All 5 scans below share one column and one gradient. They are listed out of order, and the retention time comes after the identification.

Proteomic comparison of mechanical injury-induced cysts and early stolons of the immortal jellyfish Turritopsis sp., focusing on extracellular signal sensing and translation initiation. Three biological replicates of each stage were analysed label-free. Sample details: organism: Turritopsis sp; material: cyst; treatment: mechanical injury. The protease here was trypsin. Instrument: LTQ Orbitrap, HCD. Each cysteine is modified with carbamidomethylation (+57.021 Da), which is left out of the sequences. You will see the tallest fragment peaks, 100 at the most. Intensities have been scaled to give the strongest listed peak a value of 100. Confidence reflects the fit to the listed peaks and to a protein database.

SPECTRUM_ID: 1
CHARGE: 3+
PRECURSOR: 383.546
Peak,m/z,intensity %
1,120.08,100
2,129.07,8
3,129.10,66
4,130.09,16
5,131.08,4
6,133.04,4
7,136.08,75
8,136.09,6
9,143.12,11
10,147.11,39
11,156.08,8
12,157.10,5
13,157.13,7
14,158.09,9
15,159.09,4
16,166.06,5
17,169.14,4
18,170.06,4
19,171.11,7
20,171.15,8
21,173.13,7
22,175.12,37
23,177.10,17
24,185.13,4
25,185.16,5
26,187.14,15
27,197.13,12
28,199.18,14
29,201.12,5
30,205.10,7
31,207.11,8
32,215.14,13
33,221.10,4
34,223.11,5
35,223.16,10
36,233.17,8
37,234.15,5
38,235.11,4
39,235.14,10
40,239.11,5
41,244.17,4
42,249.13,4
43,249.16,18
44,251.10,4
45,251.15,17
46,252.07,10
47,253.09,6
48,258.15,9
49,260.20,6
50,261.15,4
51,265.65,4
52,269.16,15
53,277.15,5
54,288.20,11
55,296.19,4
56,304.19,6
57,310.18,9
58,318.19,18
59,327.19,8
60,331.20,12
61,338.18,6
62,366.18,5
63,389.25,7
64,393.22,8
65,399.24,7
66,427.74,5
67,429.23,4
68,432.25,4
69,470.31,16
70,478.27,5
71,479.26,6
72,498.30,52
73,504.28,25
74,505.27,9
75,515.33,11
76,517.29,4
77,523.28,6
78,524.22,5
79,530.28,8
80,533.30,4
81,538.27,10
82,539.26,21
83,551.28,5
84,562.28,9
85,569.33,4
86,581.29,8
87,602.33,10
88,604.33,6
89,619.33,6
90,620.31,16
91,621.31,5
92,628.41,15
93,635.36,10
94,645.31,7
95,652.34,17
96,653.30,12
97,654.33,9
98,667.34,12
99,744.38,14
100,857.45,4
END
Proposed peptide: KYIVDHAFR (0.99)
Marked peaks: {"175.12": "y1", "393.22": "y3", "530.28": "y4", "265.65": "y4^2+", "645.31": "y5", "744.38": "y6", "429.23": "y7^2+", "310.18": "b5^2+", "158.09": "y1-17", "120.08": "immonium F", "136.08": "immonium Y"}
RT: 23.7 min

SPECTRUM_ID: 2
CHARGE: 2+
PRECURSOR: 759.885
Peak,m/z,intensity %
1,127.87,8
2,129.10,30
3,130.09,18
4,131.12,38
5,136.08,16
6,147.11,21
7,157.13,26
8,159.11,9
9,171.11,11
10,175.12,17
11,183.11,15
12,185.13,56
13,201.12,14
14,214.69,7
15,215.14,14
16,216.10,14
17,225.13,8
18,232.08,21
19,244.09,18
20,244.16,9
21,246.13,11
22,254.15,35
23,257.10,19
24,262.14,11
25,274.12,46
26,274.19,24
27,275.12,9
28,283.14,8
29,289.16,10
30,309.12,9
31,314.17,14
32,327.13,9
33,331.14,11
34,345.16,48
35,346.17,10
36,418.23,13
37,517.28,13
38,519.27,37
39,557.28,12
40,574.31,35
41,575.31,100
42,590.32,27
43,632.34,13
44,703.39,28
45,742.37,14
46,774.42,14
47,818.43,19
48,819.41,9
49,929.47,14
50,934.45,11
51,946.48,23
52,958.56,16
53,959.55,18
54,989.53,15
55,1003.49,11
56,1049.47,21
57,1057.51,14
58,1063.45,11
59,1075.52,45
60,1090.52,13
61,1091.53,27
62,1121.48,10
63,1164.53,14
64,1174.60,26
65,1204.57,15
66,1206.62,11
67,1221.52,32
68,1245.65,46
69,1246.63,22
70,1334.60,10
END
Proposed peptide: LCAVEQDLATGVDK (0.90)
Marked peaks: {"147.11": "y1", "262.14": "y2", "418.23": "y4", "519.27": "y5", "590.32": "y6", "703.39": "y7", "818.43": "y8", "946.48": "y9", "1075.52": "y10", "1174.60": "y11", "1245.65": "y12", "274.12": "b2", "345.16": "b3", "129.10": "y1-18", "130.09": "y1-17", "929.47": "y9-17", "1057.51": "y10-18", "246.13": "a2"}
RT: 37.8 min

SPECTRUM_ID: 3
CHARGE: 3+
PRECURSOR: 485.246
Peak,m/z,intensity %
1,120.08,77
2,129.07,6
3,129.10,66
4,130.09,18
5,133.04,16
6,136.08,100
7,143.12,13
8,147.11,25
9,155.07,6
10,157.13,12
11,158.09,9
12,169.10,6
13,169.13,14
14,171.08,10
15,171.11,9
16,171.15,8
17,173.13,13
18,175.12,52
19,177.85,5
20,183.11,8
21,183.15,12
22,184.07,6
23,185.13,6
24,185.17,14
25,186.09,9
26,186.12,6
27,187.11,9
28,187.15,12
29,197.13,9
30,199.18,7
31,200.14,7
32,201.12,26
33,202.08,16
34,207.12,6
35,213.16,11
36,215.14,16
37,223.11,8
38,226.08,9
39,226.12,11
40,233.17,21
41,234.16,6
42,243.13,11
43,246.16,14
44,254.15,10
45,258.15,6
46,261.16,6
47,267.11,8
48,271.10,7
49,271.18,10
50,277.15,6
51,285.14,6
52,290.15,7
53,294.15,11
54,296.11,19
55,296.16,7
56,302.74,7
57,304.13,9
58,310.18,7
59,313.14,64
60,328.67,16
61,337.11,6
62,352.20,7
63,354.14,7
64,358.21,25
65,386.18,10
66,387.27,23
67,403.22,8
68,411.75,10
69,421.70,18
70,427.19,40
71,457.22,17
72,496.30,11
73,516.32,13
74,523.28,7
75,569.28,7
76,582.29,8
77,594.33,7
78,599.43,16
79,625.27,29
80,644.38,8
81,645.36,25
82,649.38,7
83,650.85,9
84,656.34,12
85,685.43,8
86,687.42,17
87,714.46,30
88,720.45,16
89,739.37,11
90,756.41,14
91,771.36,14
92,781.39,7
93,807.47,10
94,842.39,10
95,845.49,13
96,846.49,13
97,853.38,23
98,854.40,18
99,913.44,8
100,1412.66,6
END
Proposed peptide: QGLELAADCHLAR (0.99)
Marked peaks: {"175.12": "y1", "246.16": "y2", "496.30": "y4", "656.34": "y5", "328.67": "y5^2+", "771.36": "y6", "386.18": "y6^2+", "842.39": "y7", "421.70": "y7^2+", "913.44": "y8", "457.22": "y8^2+", "186.09": "b2", "569.28": "y10-18^2+", "523.28": "b5-18", "594.33": "b6-18", "781.39": "b8-17", "158.09": "a2", "271.18": "a3", "133.04": "immonium C(cam)"}
RT: 33.2 min

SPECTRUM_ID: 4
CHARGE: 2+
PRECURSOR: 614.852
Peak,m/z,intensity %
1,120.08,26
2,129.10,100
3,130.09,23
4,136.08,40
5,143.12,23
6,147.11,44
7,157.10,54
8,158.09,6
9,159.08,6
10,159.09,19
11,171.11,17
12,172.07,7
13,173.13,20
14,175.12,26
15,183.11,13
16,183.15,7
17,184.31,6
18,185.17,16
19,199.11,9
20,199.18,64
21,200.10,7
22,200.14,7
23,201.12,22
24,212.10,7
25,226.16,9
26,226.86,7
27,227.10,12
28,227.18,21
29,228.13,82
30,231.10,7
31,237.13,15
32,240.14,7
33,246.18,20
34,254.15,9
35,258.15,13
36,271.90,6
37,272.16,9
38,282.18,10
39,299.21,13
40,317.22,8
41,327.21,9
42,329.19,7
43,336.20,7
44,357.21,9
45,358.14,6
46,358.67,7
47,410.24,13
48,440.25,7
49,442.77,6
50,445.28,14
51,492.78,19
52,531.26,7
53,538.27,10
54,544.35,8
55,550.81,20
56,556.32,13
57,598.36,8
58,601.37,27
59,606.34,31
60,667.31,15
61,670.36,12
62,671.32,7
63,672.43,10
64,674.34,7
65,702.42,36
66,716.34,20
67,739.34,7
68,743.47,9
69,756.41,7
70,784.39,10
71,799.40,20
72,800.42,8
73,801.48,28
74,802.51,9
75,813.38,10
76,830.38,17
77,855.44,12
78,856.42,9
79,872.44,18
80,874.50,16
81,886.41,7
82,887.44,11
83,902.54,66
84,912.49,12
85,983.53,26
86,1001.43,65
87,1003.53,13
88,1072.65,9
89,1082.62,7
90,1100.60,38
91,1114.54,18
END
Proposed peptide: KPEMALELAVK (0.99)
Marked peaks: {"147.11": "y1", "246.18": "y2", "317.22": "y3", "672.43": "y6", "743.47": "y7", "874.50": "y8", "1003.53": "y9", "1100.60": "y10", "550.81": "y10^2+", "226.16": "b2", "670.36": "b6", "799.40": "b7", "912.49": "b8", "983.53": "b9", "129.10": "y1-18", "130.09": "y1-17", "299.21": "y3-18", "327.21": "a3", "606.34": "precursor-17^2+"}
Probably mixed in: GVAVTVTGVAQVK, 2+, precursor 614.87. Ions: b2 157.10, b3 228.13, y4 445.28, y5 544.35, y6 601.37, y7 702.42, y8 801.48, y9 902.54, b12 1082.62
RT: 35.3 min

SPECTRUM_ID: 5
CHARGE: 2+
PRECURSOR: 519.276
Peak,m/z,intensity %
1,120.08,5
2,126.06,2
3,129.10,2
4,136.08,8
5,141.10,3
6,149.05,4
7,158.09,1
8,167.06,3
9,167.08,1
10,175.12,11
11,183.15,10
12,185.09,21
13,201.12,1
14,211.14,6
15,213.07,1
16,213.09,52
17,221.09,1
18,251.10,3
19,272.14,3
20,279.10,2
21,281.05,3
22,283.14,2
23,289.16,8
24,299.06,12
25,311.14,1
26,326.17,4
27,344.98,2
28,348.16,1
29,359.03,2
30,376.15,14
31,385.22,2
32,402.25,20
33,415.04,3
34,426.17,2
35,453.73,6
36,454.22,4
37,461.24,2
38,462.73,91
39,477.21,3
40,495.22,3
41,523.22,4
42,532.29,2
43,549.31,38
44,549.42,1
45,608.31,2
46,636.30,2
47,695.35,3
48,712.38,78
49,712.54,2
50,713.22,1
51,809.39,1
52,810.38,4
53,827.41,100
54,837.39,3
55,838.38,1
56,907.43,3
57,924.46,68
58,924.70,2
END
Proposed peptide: IPDYFLNR (0.99)
Marked peaks: {"175.12": "y1", "289.16": "y2", "402.25": "y3", "549.31": "y4", "712.38": "y5", "827.41": "y6", "924.46": "y7", "462.73": "y7^2+", "211.14": "b2", "326.17": "b3", "636.30": "b5", "158.09": "y1-17", "272.14": "y2-17", "385.22": "y3-17", "532.29": "y4-17", "695.35": "y5-17", "809.39": "y6-18", "810.38": "y6-17", "907.43": "y7-17", "453.73": "y7-18^2+", "454.22": "y7-17^2+", "183.15": "a2", "608.31": "a5", "185.09": "int(PD-28)", "213.09": "int(PD)", "251.10": "int(DY-28)", "279.10": "int(DY)", "283.14": "int(YF-28)", "311.14": "int(YF)", "376.15": "int(PDY)", "426.17": "int(DYF)", "523.22": "int(PDYF)", "120.08": "immonium F", "136.08": "immonium Y"}
RT: 42.8 min